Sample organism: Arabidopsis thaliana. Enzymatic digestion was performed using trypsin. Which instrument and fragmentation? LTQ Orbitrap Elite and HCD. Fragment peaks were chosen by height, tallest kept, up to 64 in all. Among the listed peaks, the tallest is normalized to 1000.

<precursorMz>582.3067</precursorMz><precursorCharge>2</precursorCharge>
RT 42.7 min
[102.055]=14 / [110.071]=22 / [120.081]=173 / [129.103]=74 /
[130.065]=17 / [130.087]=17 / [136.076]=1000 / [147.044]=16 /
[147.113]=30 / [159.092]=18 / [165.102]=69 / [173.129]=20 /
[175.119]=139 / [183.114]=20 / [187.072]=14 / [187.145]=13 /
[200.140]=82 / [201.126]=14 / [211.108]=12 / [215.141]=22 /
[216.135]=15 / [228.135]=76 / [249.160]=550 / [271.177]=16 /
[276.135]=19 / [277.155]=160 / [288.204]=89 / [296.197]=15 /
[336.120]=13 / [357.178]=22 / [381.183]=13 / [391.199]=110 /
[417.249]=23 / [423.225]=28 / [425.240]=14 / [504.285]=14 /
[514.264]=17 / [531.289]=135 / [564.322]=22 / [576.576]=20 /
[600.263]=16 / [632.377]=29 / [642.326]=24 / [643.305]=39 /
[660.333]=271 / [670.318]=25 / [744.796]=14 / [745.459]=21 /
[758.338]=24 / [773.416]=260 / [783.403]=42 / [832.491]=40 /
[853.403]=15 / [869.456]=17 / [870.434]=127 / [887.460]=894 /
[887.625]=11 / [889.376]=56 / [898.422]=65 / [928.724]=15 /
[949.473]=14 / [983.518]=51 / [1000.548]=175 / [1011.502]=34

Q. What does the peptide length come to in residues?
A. The peptide is 9 residues long.

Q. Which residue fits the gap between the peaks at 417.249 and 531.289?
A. The residue matching the gap of 114.040 is asparagine (N), residue mass 114.043.

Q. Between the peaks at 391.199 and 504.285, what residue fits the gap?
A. The difference is 113.086, which corresponds to leucine or isoleucine (L/I), residue mass 113.084.

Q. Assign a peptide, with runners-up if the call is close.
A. {"YLNLENELR": "99%"}

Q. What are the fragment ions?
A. 175.12 = y1, 288.20 = y2, 417.25 = y3, 531.29 = y4, 660.33 = y5, 773.42 = y6, 887.46 = y7, 1000.55 = y8, 277.16 = b2, 391.20 = b3, 504.29 = b4, 271.18 = y2-NH3, 514.26 = y4-NH3, 642.33 = y5-H2O, 643.31 = y5-NH3, 869.46 = y7-H2O, 870.43 = y7-NH3, 983.52 = y8-NH3, 249.16 = a2, 200.14 = internal LN-CO, 228.14 = internal LN, 357.18 = internal NLE, 102.06 = E immonium, 136.08 = Y immonium

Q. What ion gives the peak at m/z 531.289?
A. The peak at m/z 531.289 belongs to y4, i.e. the last 4 residues (NELR), charge 1+.

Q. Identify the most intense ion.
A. At m/z 136.076: Y immonium, corresponding to the immonium ion of tyrosine.